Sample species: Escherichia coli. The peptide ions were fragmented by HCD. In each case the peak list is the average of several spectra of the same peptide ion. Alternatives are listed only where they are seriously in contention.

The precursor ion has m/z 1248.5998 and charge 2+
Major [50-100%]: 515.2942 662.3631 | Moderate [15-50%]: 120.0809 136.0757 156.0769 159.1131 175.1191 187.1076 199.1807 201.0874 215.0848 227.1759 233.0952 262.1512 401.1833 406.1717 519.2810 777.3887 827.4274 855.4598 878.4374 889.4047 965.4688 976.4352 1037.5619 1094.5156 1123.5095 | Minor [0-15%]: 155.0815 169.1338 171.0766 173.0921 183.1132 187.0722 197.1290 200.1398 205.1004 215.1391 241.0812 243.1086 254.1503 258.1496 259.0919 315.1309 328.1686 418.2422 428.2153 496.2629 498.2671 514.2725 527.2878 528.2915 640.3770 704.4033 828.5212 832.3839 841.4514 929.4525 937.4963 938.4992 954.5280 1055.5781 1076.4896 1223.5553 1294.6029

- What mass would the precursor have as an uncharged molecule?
  2495.185 Da, i.e. (m/z − 1.00728) × 2.

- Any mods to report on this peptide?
  Yes. On the peptide: oxidation on M12.

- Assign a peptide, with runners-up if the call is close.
  1) ILGEQVSGAVTM(ox)AEESTDFPGVSR 99%

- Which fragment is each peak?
  120.0809 -> immonium F, 155.0815 -> int PG, 159.1131 -> int VS-CO, 173.0921 -> int AE-CO, 175.1191 -> y(1), 187.0722 -> int GE, 187.1076 -> int VS, 199.1807 -> a(2), 201.0874 -> int AE, 227.1759 -> b(2), 241.0812 -> int EE-H2O, 254.1503 -> int PGV, 259.0919 -> int EE, 262.1512 -> y(2), 315.1309 -> int GEQ, 418.2422 -> y(4), 428.2153 -> int LGEQ, 498.2671 -> y(5)-NH3, 515.2942 -> y(5), 662.3631 -> y(6), 777.3887 -> y(7), 855.4598 -> b(9), 878.4374 -> y(8), 937.4963 -> b(10)-NH3, 954.5280 -> b(10), 965.4688 -> y(9), 1037.5619 -> b(11)-H2O, 1055.5781 -> b(11), 1094.5156 -> y(10), 1223.5553 -> y(11), 1294.6029 -> y(12)